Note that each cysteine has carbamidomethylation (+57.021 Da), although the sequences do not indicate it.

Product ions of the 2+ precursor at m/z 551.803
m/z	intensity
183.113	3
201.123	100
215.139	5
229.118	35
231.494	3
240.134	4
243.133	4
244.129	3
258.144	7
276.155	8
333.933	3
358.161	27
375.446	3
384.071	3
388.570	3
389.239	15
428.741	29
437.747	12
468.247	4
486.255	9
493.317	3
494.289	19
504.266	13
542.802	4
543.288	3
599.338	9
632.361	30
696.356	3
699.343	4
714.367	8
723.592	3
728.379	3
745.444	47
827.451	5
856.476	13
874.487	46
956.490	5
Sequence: ISGVLEDLEK
Assignment confidence: 0.95
Other candidates: none close
Calculated mass: 1101.5918 Da
Share of listed intensity explained: 55%
Bonds covered: 6 of 9
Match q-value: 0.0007
Protein's organism: Chaetomium thermophilum
Neutral mass: 1101.591 Da
Order not fixed by the main ion series: I1-S2, V4-E6
Assigned peaks:
| m/z | ion |
|---|---|
| 276.155 | y2 +EK |
| 389.239 | y3 +L |
| 504.266 | y4 +D |
| 201.123 | b2 +IS |
| 258.144 | b3 +G |
| 599.338 | b6 +VLE |
| 714.367 | b7 +D |
| 827.451 | b8 +L |
| 956.490 | b9 +E |
| 486.255 | y4-H2O |
| 728.379 | y6-H2O |
| 183.113 | b2-H2O |
| 240.134 | b3-H2O |
| 696.356 | b7-H2O |
| 542.802 | precursor-H2O^2 |
| 543.288 | precursor-NH3^2 |
| 215.139 | LE-CO internal |
| 229.118 | DL internal |
| 243.133 | LE internal |
| 244.129 | SGV internal |
| 358.161 | LED internal |

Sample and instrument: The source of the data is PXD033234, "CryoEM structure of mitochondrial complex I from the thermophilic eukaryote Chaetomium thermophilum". The sample is from Thermochaetoides thermophila. Experimental condition: material: purified mitochondrial complex I. Peptides were produced with trypsin as the protease. How were the spectra acquired? On Orbitrap Fusion Lumos, using HCD.